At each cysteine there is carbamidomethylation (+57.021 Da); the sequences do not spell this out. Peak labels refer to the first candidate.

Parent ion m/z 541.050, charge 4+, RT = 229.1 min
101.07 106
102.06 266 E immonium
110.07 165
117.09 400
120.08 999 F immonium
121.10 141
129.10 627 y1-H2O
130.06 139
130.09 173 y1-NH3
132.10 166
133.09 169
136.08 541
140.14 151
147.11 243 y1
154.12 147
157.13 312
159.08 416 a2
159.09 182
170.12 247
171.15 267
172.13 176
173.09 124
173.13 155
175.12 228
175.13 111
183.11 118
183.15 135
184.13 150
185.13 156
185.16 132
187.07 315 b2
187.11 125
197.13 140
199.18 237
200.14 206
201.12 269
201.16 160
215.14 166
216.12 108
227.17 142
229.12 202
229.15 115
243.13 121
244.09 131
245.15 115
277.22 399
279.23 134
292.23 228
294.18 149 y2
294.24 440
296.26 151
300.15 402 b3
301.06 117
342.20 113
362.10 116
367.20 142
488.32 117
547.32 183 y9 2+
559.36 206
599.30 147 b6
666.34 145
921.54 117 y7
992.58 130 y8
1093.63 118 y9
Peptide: DAILDALENLTAEELKKFK
Reliability: 0.90
Calculated monoisotopic mass: 2160.1678 Da; Backbone bonds with an ion: 8 of 18; Precursor neutral mass: 2160.171 Da; Residues the ladder does not order: D1-A2, L4-A6, L7-L10, E13-K17

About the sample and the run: Organism of origin: Homo sapiens. The sample: material: peripheral blood mononuclear cells; treatment: inflammatory stimulation plus dexamethasone; extract: cytoplasmic proteins. The enzyme used for digestion was trypsin. Note that fragmentation was by HCD.